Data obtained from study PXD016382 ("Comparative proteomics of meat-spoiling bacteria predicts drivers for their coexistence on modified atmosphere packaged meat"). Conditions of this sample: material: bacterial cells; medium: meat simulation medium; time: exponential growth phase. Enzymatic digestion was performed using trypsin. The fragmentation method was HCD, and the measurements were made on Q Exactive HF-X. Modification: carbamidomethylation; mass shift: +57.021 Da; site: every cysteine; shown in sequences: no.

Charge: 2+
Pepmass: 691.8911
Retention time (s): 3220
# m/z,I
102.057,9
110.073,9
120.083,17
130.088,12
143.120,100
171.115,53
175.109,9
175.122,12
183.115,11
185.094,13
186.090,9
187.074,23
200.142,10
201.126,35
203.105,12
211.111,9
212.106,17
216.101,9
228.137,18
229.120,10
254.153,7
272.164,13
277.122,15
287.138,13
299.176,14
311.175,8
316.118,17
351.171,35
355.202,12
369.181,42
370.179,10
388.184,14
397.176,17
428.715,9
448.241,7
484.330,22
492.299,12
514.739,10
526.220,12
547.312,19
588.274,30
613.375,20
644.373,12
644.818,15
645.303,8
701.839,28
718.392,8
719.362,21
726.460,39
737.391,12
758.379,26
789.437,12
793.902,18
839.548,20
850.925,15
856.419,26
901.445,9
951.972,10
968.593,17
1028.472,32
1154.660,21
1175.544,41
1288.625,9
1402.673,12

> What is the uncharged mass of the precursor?
1381.768 Da, the result of (m/z minus 1.00728) times 2.

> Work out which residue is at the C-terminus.
Residue: arginine (R).

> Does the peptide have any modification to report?
Modifications to report: none.

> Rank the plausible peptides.
- EVGEEIIEPLVR [99%]

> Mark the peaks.
102.057 a1; 175.122 y1; 201.126 a2; 211.111 b2-H2O; 229.120 b2; 316.118 internal GEE; 397.176 b4-H2O; 484.330 y4; 526.220 b5-H2O; 613.375 y5; 726.460 y6; 839.548 y7; 968.593 y8; 1154.660 y10
Probable co-eluting peptide: AVTTNALNIFGDHGDVMAAR (3+), giving 171.115 b2; 272.164 b3; 448.241 y4; 547.312 y5; 719.362 y7; 856.419 y8; 1028.472 y10; 1175.544 y11; 1288.625 y12; 1402.673 y13